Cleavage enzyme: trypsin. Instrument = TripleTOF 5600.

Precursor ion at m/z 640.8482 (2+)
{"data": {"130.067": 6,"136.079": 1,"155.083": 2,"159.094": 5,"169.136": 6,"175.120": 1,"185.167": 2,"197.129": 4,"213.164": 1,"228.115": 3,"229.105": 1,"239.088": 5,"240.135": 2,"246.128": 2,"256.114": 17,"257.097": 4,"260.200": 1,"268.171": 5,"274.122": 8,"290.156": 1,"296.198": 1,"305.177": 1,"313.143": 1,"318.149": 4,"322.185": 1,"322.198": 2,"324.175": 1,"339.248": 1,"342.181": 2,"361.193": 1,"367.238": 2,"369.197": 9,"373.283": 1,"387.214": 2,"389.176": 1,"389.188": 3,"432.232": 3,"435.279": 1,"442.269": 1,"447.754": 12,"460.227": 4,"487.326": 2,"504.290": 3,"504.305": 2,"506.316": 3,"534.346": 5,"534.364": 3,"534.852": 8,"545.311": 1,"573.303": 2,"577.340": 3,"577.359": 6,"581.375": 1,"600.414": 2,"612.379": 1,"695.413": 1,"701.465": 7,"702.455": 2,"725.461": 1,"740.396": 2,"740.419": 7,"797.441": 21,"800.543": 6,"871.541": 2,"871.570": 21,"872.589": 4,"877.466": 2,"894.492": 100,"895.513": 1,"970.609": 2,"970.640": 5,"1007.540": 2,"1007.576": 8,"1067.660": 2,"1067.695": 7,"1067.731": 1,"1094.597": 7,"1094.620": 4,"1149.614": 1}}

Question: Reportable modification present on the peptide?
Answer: No, there is none to report.

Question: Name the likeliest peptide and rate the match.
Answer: WSLPGYAAIFR
Confidence: confident, 99%

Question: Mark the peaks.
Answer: imm Y at 136.079, int(PG) at 155.083, imm W at 159.094, y1 at 175.120, a2 at 246.128, b2-H2O at 256.114, int(LPG) at 268.171, b2 at 274.122, int(PGY) at 318.149, y2 at 322.185, b3-H2O at 369.197, b3 at 387.214, int(PGYA) at 389.188, y3 at 435.279, y8²⁺ at 447.754, int(PGYAA) at 460.227, y9²⁺ at 504.290, y4 at 506.316, y5 at 577.340, y6 at 740.419, y7 at 797.441, y8-NH3 at 877.466, y8 at 894.492, y9 at 1007.576, y10 at 1094.597
Likely co-fragmented peptide: LVPVAVTLNLLK, charge 2, m/z 640.43; its peaks: b2 at 213.164, y2 at 260.200, y3 at 373.283, y4 at 487.326, y5 at 600.414, y6 at 701.465, y8 at 871.570, y9 at 970.640, y10 at 1067.695